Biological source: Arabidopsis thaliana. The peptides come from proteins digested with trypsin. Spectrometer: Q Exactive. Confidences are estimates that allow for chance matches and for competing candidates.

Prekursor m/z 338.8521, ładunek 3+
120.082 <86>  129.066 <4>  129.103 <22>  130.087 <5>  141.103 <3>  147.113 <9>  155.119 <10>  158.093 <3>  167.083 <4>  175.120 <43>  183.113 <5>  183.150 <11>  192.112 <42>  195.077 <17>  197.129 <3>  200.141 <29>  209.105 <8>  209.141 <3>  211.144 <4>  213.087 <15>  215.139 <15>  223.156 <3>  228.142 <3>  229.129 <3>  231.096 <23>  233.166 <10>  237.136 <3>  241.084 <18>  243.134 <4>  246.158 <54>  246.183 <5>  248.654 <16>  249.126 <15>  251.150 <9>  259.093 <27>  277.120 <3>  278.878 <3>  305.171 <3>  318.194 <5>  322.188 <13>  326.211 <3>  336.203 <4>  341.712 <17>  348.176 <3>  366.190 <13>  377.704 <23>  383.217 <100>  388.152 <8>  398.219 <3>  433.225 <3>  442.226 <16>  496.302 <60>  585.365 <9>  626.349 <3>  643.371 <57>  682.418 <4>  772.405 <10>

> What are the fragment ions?
383.22 -> y3 | 120.08 -> imm. F | 496.30 -> y4 | 643.37 -> y5 | 246.16 -> y2 | 175.12 -> y1 | 192.11 -> y3++ | 259.09 -> EE internal | 377.70 -> y6-H2O++ | 241.08 -> EE-H2O internal | 442.23 -> y7-H2O++ | 248.65 -> y4++ | 215.14 -> a2 | 249.13 -> EF-CO internal | 322.19 -> y5++ | 366.19 -> y3-NH3 | 251.15 -> LH internal | 209.11 -> HA internal | 243.13 -> b2 | 626.35 -> y5-NH3 | 229.13 -> y2-NH3 | 398.22 -> FLH internal | 277.12 -> EF internal | 223.16 -> LH-CO internal | 158.09 -> y1-NH3

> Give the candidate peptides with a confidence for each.
IEEFLHAR
Certainty: good, 90%
Competing matches: LEEFIHAR [speculative, 10%]
The I/L forms fit the peaks equally well.

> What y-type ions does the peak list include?
y1, y2, y3, y4 and y5.

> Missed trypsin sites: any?
Zero missed sites.

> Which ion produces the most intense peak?
The annotation at m/z 383.217 is y3, which stands for the last 3 residues (HAR), charge 1+.

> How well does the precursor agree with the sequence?
Compared with the calculated m/z (338.8504), the error amounts to +5.0 ppm.